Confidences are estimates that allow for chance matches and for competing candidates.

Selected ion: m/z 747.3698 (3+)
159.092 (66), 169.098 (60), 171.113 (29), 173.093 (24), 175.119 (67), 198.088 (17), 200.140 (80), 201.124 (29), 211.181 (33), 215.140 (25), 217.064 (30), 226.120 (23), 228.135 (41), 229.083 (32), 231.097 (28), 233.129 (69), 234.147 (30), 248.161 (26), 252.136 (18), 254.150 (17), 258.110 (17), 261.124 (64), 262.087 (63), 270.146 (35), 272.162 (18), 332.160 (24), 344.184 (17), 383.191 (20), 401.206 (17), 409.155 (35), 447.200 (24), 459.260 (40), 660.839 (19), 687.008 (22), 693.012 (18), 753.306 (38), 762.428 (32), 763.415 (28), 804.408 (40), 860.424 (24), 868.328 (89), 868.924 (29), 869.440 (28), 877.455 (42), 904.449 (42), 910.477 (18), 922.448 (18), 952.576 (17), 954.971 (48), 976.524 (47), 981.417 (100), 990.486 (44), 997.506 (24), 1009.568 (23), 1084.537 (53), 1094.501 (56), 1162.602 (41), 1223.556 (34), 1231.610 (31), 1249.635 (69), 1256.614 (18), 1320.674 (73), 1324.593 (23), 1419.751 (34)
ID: YPATAEGMVASWVDRFPNTK (99%)
Modifications: none
Elemental formula: C101H150N26O30S
Calculated mass: 2239.0732 Da
Cleavages seen: 15 of 19
Protein's organism: Bombyx mori
Stretches of unproven order: G7-M8, R15-F16, P17-N18, T19-K20
Interpreted peaks: 248.161 y_2, 459.260 y_4, 762.428 y_6, 877.455 y_7, 976.524 y_8, 1162.602 y_9, 1249.635 y_10, 1320.674 y_11, 660.839 y_11^2, 1419.751 y_12, 804.408 y_14^2, 868.924 y_15^2, 904.449 y_16^2, 954.971 y_17^2, 990.486 y_18^2, 693.012 y_19^3, 261.124 b_2, 332.160 b_3, 173.093 y_3-NH3^2, 860.424 y_7-NH3, 1231.610 y_10-H2O, 233.129 a_2, 252.136 internal PAT-H2O, 258.110 internal AEG, 270.146 internal PAT, 159.092 immonium W

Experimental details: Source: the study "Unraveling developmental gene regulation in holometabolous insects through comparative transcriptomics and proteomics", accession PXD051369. In terms of species, the sample is from Bombyx mori. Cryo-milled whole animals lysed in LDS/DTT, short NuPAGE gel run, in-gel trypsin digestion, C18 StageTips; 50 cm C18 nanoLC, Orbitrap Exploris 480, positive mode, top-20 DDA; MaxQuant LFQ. Sample conditions: material: whole animal; time: pupa, day 3 post-pupation; stage: pupa. Proteins were cut into peptides with trypsin. Peptides were fragmented with HCD and the spectra were recorded on Orbitrap Exploris 480.